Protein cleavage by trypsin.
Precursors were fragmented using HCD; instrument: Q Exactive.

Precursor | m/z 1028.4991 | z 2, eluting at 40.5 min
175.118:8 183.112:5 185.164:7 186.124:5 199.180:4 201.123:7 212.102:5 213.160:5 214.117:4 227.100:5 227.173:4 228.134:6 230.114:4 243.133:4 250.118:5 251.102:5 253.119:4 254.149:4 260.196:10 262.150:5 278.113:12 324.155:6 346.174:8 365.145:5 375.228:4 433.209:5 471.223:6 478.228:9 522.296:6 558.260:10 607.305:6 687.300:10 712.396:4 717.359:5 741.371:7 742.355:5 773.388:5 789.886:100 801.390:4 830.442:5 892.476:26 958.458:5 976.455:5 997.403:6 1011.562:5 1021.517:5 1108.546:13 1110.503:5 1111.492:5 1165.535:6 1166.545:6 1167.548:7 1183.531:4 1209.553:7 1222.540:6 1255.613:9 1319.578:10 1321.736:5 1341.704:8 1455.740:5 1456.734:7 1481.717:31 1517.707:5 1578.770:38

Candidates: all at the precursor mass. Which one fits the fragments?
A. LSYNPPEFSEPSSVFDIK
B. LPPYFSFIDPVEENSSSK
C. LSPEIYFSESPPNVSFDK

Answer: A
b and y ions with a match: 14 for A, 1 for B and 1 for C.

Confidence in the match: 99%
Peaks accounted for:
mz,ion
260.196,y2
375.228,y3
522.296,y4
892.476,y8
1021.517,y9
1108.546,y10
1255.613,y11
1481.717,y13
741.371,y13²⁺
1578.770,y14
789.886,y14²⁺
201.123,b2
478.228,b4
801.390,b7
183.112,b2-H2O
346.174,b3-H2O
558.260,b5-NH3
1517.707,b14-NH3
212.102,int NP
227.100,int PE
250.118,int YN-CO
251.102,int SY
278.113,int YN
324.155,int PPE
365.145,int SYN
471.223,int PPEF
687.300,int PPEFSE